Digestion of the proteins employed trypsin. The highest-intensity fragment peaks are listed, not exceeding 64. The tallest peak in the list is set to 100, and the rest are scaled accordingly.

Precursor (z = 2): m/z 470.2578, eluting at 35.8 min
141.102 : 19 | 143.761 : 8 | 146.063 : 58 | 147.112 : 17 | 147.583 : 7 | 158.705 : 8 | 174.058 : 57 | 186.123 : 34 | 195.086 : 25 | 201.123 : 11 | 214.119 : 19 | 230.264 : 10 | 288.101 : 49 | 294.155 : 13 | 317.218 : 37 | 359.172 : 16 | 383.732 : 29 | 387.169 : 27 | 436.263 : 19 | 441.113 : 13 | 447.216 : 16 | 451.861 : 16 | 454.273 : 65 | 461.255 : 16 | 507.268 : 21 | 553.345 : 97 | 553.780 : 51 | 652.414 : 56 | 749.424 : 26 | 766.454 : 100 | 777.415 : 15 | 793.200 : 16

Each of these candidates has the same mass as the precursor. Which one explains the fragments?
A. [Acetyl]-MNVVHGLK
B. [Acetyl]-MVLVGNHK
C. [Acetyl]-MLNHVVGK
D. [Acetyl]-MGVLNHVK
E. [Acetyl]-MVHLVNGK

Candidate A. Totals of matched b and y ions: 10 for A, 4 for B, 4 for C, 4 for D and 4 for E.

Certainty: confident, 99%
Matched peaks: 146.063 = a1, 147.112 = y1, 174.058 = b1, 186.123 = int(NV-28), 195.086 = int(HG), 214.119 = int(NV), 288.101 = b2, 294.155 = int(VHG), 317.218 = y3, 359.172 = a3, 383.732 = y7(2+), 387.169 = b3, 436.263 = y4-18, 454.273 = y4, 461.255 = precursor-18(2+), 553.345 = y5, 652.414 = y6, 749.424 = y7-17, 766.454 = y7